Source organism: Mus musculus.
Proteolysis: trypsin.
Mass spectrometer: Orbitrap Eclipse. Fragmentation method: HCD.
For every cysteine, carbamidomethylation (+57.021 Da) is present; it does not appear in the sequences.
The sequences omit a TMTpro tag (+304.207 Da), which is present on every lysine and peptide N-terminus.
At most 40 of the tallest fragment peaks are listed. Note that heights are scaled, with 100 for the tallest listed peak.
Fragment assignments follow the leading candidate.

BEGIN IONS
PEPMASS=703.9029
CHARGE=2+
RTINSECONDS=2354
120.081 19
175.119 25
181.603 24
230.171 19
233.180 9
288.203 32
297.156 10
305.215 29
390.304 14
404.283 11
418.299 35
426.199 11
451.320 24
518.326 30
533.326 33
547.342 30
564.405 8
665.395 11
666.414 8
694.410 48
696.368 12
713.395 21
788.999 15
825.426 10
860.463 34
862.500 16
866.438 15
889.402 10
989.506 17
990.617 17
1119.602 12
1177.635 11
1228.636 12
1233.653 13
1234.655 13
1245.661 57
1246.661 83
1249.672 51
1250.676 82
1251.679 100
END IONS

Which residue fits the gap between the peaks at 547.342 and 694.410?
A difference of 147.068 is observed; it matches phenylalanine (F), residue mass 147.068.

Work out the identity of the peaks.
175.119  y1
288.203  y2
713.395  y6
860.463  y7
989.506  y8
418.299  b1
547.342  b2
694.410  b3
862.500  b5
1119.602  b7
696.368  y6-NH3
390.304  a1
666.414  a3
297.156  int. PAQ
426.199  int. PAQE
120.081  imm F
305.215  whole tag

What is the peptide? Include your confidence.
- LEFPAQELR (0.99)

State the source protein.
Transcription elongation factor SPT5 (Supt5h, O55201), residues 459 to 467.

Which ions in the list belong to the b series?
b1, b2, b3, b5 and b7.

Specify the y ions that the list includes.
y1, y2, y6, y7 and y8.

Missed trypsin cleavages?
The peptide contains none.